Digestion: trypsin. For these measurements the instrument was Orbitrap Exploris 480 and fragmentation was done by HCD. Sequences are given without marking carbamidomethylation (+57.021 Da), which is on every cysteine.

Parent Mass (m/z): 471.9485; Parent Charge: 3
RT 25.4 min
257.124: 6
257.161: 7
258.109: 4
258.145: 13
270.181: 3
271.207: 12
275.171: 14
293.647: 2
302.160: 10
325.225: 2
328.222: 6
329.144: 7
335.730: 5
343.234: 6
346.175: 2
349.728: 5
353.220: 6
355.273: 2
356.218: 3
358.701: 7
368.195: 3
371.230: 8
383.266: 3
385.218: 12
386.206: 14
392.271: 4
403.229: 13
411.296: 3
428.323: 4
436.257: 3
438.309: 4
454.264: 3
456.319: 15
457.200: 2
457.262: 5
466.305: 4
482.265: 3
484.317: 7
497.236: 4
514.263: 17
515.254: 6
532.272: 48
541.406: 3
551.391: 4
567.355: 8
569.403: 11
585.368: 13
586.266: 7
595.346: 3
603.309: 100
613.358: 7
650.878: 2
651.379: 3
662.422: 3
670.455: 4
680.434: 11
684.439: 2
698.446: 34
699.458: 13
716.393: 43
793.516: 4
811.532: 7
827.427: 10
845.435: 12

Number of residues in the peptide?
It contains 12 residues.

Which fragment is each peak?
y2+ +QK at 275.171, y3+ +Q at 403.229, y4+ +E at 532.272, y5+ +A at 603.309, y5++ at 302.160, y6+ +L at 716.393, y6++ at 358.701, y7+ +E at 845.435, y11++ at 650.878, b3+ +LKT at 343.234, b4+ +I at 456.319, b5+ +L at 569.403, b6+ +E at 698.446, b6++ at 349.728, b7+ +L at 811.532, y2-H2O+ at 257.161, y2-NH3+ at 258.145, y3-H2O+ at 385.218, y3-NH3+ at 386.206, y4-H2O+ at 514.263, y5-NH3++ at 293.647, y7-H2O+ at 827.427, b3-H2O+ at 325.225, b4-H2O+ at 438.309, b5-H2O+ at 551.391, b6-H2O+ at 680.434, b7-H2O+ at 793.516, a4+ at 428.323, a5+ at 541.406, a6+ at 670.455, internal QQ at 257.124, internal EQ at 258.109, internal TIL at 328.222, internal AEQ at 329.144, internal ILE at 356.218, y11++ isotope at 651.379

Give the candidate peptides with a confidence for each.
LKTILELAEQQK [near certain]

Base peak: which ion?
The annotation at m/z 603.309 is y5+, which stands for the last 5 residues (AEQQK), charge 1+.

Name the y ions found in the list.
y2, y3, y4, y5, y6, y7 and y11.

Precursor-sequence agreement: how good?
The theoretical value, m/z 471.9486, yields a relative error of -0.1 ppm.

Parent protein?
adenosine deaminase (add, Q1DC52), residues 24 to 35.